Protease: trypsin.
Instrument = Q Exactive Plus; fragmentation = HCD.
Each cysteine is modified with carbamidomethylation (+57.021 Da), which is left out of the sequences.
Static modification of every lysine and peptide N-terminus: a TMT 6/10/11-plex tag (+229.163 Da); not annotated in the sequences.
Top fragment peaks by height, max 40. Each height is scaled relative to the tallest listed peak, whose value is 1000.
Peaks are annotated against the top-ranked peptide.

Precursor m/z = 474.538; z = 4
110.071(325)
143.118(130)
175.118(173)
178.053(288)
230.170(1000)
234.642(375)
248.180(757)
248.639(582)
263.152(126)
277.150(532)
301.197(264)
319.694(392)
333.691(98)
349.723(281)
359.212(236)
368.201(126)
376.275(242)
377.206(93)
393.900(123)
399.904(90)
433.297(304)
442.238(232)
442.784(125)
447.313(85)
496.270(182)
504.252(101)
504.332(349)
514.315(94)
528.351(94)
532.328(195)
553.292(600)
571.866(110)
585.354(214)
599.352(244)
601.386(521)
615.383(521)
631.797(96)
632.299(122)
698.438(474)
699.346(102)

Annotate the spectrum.
y1 +K (376.28), y2 +G (433.30), y3 +A (504.33), y4 +P (601.39), y4^2 (301.20), y5 +P (698.44), y5^2 (349.72), y6^2 +K (528.35), y7^2 +S (571.87), y8^2 +S (615.38), b1 +E (359.21), b2 +H (496.27), b2^2 (248.64), b3 +G (553.29), b3^2 (277.15), b4^2 +I (333.69), b5^2 +S (377.21), b7^2 +SK (599.35), b7^3 (399.90), b5-18^2 (368.20), int(SSK-18) (514.32), int(SSK) (532.33), H immonium (110.07), tag ion (230.17)

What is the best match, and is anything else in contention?
EHGISSKPPAGK
Chance of being right: 0.99
Could also be: -

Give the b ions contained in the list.
b1, b2, b3, b4, b5 and b7.

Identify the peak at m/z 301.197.
The peak at m/z 301.197 is assigned to y4^2, which represents the last 4 residues (PAGK), charge 2+.

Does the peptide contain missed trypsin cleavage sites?
No, none.

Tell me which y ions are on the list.
y1, y2, y3, y4, y5, y6, y7 and y8.